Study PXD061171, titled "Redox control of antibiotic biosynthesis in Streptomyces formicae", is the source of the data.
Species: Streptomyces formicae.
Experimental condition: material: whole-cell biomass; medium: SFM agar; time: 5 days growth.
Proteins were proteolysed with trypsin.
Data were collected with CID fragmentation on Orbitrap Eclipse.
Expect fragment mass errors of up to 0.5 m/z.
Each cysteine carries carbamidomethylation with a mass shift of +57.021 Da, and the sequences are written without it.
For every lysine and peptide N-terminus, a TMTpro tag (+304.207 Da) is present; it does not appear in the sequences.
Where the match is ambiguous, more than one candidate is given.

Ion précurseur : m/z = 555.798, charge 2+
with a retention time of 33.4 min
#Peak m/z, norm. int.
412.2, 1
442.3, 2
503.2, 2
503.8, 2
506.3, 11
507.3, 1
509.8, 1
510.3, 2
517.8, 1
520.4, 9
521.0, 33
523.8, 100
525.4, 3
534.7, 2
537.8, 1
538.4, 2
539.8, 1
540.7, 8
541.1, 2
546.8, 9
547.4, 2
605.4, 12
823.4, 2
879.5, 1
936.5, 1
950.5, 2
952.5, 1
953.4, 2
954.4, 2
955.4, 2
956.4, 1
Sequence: GQDAM(+15.99)IR (very likely, 90%)
Chemical formula: C39[13C]7H80N12[15N]2O15S; Calculated monoisotopic mass: 1109.5824 Da; Cleavages seen: 1 of 6; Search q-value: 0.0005; Source protein: Chaperone protein DnaJ (dnaJ, A0ABY3WR11); Protein positions: 115-121
Peak assignments: 506.3 [y4], 507.3 [y4 isotope], 546.8 [p-H2O(2+)], 605.4 [b3]